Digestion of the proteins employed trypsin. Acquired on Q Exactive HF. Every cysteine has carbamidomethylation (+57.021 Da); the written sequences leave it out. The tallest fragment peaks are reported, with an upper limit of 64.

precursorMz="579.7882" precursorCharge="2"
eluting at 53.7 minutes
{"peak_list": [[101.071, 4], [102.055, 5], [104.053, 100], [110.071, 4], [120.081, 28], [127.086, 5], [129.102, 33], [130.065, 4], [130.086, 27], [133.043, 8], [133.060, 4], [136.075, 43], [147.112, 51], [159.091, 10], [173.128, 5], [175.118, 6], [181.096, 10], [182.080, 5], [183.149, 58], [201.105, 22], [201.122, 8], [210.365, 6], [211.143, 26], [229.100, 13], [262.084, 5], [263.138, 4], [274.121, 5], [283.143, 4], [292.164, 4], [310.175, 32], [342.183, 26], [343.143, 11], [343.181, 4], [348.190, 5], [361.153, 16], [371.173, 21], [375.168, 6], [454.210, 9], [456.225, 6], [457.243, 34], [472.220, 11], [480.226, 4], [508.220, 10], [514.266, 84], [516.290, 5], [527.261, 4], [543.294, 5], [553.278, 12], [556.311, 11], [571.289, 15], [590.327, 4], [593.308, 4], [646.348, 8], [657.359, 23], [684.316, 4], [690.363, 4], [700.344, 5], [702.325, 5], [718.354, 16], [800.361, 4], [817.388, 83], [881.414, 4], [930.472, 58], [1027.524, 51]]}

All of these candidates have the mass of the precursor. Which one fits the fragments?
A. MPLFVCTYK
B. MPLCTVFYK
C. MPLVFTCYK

B; MPLCTVFYK.

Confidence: secure, 99%
Marked peaks: imm. M at 104.053; y8++ at 514.266; y6 at 817.388; PL-CO internal at 183.149; y7 at 930.472; y1 at 147.112; y8 at 1027.524; imm. Y at 136.075; y3 at 457.243; y1-H2O at 129.102; y2 at 310.175; imm. F at 120.081; y1-NH3 at 130.086; PL internal at 211.143; b3 at 342.183; y5 at 657.359; a2 at 201.105; PLC internal at 371.173; PLCTVF internal at 718.354; CTV internal at 361.153; PLCTV internal at 571.289; b2 at 229.100; PLCT internal at 472.220; y4 at 556.311; CTV-H2O internal at 343.143; CTVF internal at 508.220; TV internal at 201.122; imm. C(cam) at 133.043; LCT internal at 375.168; LC internal at 274.121; CT internal at 262.084; TV-CO internal at 173.128; b6 at 702.325; TVF internal at 348.190; b6-H2O at 684.316; y2-H2O at 292.164; y6-NH3 at 800.361